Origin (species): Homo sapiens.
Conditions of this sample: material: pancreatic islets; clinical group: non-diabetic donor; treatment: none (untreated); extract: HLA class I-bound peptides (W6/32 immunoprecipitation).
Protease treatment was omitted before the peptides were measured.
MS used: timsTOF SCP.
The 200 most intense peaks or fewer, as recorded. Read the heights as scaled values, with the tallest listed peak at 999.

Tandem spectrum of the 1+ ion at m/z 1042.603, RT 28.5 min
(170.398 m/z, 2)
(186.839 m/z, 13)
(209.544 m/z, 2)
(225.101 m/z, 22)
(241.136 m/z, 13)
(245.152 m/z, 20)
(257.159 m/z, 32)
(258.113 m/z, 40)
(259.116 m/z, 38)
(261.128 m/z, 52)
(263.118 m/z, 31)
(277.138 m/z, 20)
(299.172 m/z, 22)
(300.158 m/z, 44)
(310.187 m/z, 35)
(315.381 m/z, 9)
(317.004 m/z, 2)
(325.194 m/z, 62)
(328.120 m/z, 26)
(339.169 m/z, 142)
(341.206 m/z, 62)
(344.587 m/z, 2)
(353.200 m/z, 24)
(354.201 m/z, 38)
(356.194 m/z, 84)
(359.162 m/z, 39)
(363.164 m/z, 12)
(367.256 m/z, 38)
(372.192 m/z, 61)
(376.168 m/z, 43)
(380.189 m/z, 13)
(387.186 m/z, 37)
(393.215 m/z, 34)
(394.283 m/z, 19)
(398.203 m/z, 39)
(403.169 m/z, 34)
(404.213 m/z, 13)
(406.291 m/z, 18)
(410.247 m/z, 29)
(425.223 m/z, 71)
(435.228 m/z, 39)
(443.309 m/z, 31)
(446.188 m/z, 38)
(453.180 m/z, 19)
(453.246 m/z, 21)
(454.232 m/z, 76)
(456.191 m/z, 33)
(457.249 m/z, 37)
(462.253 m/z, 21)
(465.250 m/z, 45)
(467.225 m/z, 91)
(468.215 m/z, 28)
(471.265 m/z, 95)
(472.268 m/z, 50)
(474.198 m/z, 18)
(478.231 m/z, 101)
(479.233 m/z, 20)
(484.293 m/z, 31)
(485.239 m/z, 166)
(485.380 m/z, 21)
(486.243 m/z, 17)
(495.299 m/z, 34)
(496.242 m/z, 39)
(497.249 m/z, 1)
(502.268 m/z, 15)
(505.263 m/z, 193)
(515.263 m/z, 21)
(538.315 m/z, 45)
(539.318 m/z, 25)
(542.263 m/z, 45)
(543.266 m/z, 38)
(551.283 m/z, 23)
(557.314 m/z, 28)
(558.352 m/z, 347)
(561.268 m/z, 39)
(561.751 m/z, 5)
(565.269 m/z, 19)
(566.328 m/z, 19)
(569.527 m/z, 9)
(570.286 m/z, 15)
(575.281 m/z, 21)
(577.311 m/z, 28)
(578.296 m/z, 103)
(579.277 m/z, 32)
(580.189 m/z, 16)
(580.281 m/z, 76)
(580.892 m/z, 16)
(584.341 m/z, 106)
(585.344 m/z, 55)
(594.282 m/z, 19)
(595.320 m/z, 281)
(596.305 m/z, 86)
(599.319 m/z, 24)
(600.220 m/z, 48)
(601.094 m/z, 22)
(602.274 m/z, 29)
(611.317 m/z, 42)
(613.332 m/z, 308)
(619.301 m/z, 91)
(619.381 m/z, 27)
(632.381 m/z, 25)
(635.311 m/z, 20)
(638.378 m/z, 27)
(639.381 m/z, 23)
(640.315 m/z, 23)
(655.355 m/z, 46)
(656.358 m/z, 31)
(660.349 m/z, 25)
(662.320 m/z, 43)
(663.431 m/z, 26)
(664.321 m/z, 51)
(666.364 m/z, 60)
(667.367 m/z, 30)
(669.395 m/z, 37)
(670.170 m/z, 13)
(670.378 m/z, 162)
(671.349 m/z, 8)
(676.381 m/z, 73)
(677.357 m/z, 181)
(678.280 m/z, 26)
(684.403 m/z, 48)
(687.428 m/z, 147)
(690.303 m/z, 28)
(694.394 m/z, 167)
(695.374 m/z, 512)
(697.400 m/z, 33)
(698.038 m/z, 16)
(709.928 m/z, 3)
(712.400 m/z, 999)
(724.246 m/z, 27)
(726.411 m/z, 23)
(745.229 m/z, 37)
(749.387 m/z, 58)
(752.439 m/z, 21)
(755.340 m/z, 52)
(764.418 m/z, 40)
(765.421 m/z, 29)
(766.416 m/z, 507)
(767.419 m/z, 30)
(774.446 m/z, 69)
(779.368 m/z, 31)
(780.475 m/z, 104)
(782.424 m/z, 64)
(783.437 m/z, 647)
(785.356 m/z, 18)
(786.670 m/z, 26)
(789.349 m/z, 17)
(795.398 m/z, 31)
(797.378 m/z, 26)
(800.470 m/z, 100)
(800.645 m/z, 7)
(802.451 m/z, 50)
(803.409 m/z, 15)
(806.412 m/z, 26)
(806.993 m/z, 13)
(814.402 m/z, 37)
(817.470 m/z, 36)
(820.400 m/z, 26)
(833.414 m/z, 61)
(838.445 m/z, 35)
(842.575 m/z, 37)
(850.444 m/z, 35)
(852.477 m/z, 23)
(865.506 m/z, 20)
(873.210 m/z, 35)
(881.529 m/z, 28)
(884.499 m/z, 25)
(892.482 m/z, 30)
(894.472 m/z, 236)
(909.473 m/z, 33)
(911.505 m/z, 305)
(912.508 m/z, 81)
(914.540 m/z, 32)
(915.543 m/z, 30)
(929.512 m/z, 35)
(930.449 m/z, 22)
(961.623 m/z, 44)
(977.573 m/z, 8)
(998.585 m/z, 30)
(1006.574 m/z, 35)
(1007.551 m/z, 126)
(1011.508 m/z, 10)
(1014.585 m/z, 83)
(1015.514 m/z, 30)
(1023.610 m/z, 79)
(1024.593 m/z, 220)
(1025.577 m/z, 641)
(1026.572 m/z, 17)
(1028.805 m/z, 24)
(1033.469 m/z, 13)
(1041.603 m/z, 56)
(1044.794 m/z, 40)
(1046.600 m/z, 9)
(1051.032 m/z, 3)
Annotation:
m/z 299.172: internal VAQ
m/z 356.194: b3
m/z 372.192: internal NEK
m/z 457.249: a4
m/z 467.225: b4-18
m/z 468.215: b4-17
m/z 471.265: internal NEKV
m/z 472.268: internal NEKV isotope
m/z 485.239: b4
m/z 486.243: b4 isotope
m/z 558.352: y5
m/z 585.344: a5
m/z 595.320: b5-18
m/z 596.305: b5-17
m/z 613.332: b5
m/z 669.395: y6-18
m/z 670.378: y6-17
m/z 684.403: a6
m/z 694.394: b6-18
m/z 695.374: b6-17
m/z 712.400: b6
m/z 766.416: b7-17
m/z 767.419: b7-17 isotope
m/z 783.437: b7
m/z 894.472: b8-17
m/z 911.505: b8
m/z 912.508: b8 isotope
m/z 914.540: y8
m/z 915.543: y8 isotope
m/z 1024.593: parent-18
m/z 1025.577: parent-17
m/z 1026.572: parent-17 isotope
Candidate: QLNEKVAQL - 99%
Chemical formula: C45H79N13O15
Monoisotopic mass: 1041.5819 Da
Matched intensity: 52%
Bonds covered: 7 of 8
Protein: Lanosterol 14-alpha demethylase (CYP51A1, Q16850)
Protein positions: 224-232
Taxon: Homo sapiens
Residues the ladder does not order: L2-N3